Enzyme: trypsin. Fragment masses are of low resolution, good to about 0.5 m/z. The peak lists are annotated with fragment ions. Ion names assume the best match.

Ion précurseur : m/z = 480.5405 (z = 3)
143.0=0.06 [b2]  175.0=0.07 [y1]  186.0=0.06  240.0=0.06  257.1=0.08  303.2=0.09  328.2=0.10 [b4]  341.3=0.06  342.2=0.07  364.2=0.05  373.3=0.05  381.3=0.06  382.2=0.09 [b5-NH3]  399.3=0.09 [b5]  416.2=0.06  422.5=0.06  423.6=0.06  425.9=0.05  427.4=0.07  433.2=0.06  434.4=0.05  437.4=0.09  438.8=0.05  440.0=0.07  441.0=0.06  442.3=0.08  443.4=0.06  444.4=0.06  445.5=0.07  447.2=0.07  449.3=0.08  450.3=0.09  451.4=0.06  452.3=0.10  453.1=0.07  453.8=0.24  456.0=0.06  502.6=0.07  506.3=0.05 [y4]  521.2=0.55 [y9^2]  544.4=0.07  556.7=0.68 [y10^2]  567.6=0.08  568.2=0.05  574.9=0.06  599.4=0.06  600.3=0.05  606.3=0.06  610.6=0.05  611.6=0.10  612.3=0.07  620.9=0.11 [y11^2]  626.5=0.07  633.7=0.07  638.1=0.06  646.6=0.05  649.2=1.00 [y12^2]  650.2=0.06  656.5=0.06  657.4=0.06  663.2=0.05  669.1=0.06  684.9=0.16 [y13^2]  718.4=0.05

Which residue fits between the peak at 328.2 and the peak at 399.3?
The match is alanine (A): gap 71.1, residue mass 71.0.

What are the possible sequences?
AAGQAPGHEDC(+57.02)NGR
Estimated probability: 99%